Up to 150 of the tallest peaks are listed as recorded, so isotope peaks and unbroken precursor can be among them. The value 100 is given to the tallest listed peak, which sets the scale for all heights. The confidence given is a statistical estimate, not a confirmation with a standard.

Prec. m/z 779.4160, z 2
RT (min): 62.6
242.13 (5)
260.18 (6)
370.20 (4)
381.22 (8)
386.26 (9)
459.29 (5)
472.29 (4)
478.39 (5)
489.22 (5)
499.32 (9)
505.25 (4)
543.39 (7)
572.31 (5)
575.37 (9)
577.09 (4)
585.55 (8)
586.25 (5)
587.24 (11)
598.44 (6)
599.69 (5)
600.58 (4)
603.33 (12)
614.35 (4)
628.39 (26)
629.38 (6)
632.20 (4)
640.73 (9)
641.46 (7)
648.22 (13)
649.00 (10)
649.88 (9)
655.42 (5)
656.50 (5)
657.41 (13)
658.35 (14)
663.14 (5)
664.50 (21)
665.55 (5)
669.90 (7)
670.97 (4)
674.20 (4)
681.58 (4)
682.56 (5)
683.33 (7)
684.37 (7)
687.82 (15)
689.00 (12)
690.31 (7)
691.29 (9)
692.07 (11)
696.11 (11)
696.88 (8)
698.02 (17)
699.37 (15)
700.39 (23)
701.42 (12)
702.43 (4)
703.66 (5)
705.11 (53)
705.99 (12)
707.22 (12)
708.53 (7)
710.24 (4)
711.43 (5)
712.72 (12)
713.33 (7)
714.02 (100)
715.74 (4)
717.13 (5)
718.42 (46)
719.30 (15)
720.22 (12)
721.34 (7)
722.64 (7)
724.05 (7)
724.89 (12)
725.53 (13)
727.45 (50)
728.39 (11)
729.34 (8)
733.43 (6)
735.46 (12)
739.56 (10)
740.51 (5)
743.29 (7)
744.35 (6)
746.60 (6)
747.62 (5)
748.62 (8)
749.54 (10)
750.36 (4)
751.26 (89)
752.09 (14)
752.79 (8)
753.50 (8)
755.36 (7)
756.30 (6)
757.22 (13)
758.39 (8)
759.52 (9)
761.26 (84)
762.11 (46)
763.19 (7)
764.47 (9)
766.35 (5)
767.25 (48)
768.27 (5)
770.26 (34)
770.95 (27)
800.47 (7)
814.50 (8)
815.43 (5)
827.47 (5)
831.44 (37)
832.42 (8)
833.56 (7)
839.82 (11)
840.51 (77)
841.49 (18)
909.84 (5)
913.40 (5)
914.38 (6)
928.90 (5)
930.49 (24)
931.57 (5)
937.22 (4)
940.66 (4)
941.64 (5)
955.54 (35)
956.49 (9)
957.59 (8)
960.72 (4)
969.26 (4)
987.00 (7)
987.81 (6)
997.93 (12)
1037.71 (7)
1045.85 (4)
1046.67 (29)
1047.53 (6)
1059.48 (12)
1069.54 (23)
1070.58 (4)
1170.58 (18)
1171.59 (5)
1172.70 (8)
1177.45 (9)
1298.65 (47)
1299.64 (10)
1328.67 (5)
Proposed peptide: TQRIEVLDNTQQL
Confidence: confident
PTMs: none | Elemental formula: C65H112N20O24 | Calculated monoisotopic mass: 1556.8158 Da | Precursor error: +1.0 ppm | Intensity explained: 38% | Backbone bonds with an ion: 11 of 12 | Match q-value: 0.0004 | Protein: Phenylalanine-4-hydroxylase (PAH, P00439) | Protein positions: 418-430 | Protein's organism: Homo sapiens | Residues whose order the peaks leave open: T1-Q2
Labelled peaks: 242.13 y2-H2O, 260.18 y2, 370.20 y3-H2O, 386.26 b3, 472.29 y4-NH3, 489.22 y4, 499.32 b4, 586.25 y5-NH3, 603.33 y5, 628.39 b5, 629.38 b5 13C, 700.39 y6-H2O, 701.42 y6-H2O 13C, 714.02 b12²⁺, 718.42 y6, 719.30 y6 13C, 727.45 b6, 728.39 b6 13C, 770.26 precursor-H2O²⁺, 831.44 y7, 832.42 y7 13C, 840.51 b7, 841.49 b7 13C, 930.49 y8, 931.57 y8 13C, 955.54 b8, 956.49 b8 13C, 1059.48 y9, 1069.54 b9, 1070.58 b9 13C, 1170.58 b10, 1171.59 b10 13C, 1172.70 y10, 1298.65 b11, 1299.64 b11 13C, 1328.67 y11

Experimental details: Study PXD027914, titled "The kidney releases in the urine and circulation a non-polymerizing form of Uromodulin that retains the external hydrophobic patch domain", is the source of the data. Material from Homo sapiens was analysed. The study asks whether a non-polymerizing form of uromodulin that keeps the external hydrophobic patch (THP+EHP) exists in urine and serum. Uromodulin was immunoprecipitated from human urine (after removing polymerizing THP) or from serum and digested with trypsin or chymotrypsin to map its C terminus by LC-MS/MS with different fragmentation modes. Digestion protease: chymotrypsin. Fragmentation by CID. MS2 resolution: low (0.5 m/z tolerance).